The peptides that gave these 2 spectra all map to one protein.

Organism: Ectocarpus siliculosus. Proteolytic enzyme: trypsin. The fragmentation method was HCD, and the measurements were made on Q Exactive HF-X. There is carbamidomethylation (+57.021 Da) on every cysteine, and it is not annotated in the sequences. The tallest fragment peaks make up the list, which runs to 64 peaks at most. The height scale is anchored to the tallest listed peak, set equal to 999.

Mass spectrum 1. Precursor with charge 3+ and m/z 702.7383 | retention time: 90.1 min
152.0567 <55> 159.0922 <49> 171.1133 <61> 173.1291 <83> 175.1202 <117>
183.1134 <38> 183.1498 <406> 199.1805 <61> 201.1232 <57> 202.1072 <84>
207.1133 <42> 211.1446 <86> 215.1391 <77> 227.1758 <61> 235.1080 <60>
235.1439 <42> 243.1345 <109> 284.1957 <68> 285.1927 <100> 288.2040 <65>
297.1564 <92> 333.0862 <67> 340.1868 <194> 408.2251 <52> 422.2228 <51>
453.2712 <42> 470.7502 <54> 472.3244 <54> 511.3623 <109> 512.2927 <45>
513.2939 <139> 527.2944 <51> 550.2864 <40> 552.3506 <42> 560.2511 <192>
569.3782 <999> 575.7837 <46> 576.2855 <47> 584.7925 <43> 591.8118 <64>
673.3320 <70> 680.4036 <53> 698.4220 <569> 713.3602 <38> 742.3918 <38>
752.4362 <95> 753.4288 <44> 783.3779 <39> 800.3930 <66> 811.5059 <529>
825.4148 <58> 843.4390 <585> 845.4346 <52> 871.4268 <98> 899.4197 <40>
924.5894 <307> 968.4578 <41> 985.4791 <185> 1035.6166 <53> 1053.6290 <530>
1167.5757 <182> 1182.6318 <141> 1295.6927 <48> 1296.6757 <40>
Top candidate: GLIKVN(+0.98)GCPIELLEPAILR, probability 98%
Identified fragments: 569.3782 = y5, 843.4390 = b8, 698.4220 = y6, 1053.6290 = y9, 811.5059 = y7, 183.1498 = internal PI-CO, 924.5894 = y8, 340.1868 = internal PIE, 1182.6318 = b11, 175.1202 = y1, 511.3623 = b5, 243.1345 = internal IE, 285.1927 = y5^2+, 211.1446 = internal PI, 215.1391 = internal IE-CO, 284.1957 = b3, 333.0862 = internal N(+0.98)GC, 288.2040 = y2, 591.8118 = b11^2+, 227.1758 = internal LI, 199.1805 = internal LI-CO, 171.1133 = b2, 470.7502 = b9^2+, 472.3244 = y4, 680.4036 = y6-H2O, 1035.6166 = y9-H2O, 422.2228 = b8^2+, 527.2944 = b10^2+, 1295.6927 = b12, 453.2712 = internal PIEL, 552.3506 = y5-NH3

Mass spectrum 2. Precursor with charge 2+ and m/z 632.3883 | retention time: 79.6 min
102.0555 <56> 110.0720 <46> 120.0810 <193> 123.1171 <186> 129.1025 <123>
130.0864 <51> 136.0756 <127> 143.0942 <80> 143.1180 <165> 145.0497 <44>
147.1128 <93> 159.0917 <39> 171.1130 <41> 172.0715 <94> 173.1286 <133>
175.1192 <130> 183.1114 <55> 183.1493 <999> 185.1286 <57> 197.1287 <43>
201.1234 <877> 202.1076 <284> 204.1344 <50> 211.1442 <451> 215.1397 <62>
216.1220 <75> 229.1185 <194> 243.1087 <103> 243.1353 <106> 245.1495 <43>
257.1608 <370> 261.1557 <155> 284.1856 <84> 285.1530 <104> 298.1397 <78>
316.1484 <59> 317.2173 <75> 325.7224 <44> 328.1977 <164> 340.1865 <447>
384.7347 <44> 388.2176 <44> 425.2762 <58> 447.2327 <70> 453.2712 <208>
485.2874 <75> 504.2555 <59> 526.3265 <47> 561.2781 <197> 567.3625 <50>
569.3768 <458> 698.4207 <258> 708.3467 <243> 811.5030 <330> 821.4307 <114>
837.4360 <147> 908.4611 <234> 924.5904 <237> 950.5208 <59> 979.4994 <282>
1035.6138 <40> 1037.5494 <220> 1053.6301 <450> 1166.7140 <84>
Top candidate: PIELLEPAILR, probability 99%
Identified fragments: 183.1493 = a2, 569.3768 = y5, 211.1442 = b2, 1053.6301 = y9, 340.1865 = b3, 811.5030 = y7, 698.4207 = y6, 924.5904 = y8, 453.2712 = b4, 175.1192 = y1, 1166.7140 = y10, 298.1397 = internal EPA, 425.2762 = a4, 102.0555 = immonium E, 1035.6138 = y9-H2O

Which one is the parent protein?
40S ribosomal protein S16 (Esi_0188_0002, D7FPA4).

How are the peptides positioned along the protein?
GLIKVNGCPIELLEPAILR (30-48), PIELLEPAILR (38-48).

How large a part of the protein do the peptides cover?
The protein has 146 residues and they cover 19 of them (13%).